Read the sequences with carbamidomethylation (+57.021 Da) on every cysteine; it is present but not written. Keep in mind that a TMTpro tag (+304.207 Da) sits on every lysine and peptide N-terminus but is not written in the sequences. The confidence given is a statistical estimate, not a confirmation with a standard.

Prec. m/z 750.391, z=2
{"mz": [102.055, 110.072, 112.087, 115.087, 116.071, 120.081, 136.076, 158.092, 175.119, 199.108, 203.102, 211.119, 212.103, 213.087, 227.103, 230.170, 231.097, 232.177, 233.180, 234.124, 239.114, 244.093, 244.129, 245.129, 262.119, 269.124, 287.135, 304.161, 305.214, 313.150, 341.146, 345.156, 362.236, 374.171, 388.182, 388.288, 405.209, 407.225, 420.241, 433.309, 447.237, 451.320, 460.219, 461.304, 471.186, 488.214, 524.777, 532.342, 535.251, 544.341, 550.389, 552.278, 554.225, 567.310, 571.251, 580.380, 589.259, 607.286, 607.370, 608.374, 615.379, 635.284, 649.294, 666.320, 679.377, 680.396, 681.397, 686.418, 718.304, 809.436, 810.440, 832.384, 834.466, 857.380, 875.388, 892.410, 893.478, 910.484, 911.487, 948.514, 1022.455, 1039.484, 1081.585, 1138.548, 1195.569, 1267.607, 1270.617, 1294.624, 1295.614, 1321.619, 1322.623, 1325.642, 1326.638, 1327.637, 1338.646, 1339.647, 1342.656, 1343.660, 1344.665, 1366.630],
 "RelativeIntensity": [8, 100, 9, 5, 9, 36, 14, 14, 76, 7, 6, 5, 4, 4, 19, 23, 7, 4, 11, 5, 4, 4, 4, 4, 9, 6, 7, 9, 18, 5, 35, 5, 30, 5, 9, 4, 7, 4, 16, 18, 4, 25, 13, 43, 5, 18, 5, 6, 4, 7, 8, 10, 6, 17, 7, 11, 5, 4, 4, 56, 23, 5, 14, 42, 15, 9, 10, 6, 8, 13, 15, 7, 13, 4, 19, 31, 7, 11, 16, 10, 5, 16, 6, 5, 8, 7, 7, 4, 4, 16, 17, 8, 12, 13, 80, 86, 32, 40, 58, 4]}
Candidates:
1) GVFPENFTER - 0.99
Modified residues: only the fixed ones | Monoisotopic mass: 1498.7741 Da | Cleavages seen: 8 of 9 | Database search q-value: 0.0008 | Source protein: Myc box-dependent-interacting protein 1 (BIN1, O00499) | Residues: 582-591 | Taxon: Homo sapiens
Peaks accounted for: {"imm(E)": 102.055, "imm(R-NH3)": 112.087, "imm(F)": 120.081, "y1-NH3": 158.092, "y1": 175.119, "y2-NH3": 287.135, "y2": 304.161, "cleaved tag": 305.214, "int(PEN)": 341.146, "b1": 362.236, "int(FPE)": 374.171, "y3-NH3": 388.182, "y3": 405.209, "a2": 433.309, "b2": 461.304, "int(FPEN)": 488.214, "y4-NH3": 535.251, "y4": 552.278, "a3": 580.380, "int(PENFT)": 589.259, "b3": 608.374, "y5-NH3": 649.294, "y5": 666.320, "int(PENFTE)": 718.304, "b5": 834.466, "y7-NH3": 875.388, "y7": 892.410, "b6": 948.514, "y8-NH3": 1022.455, "y8": 1039.484, "y9": 1138.548}

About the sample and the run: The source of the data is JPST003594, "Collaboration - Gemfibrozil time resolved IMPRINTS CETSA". The origin of the sample is Homo sapiens. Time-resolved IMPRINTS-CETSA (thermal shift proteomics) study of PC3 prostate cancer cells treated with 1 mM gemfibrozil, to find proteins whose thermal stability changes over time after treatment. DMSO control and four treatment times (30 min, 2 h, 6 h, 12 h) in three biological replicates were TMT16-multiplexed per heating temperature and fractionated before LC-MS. The sample: strain: PC3; fraction: 8. Digestion: trypsin. MS2 spectra: HCD, acquired on Q Exactive.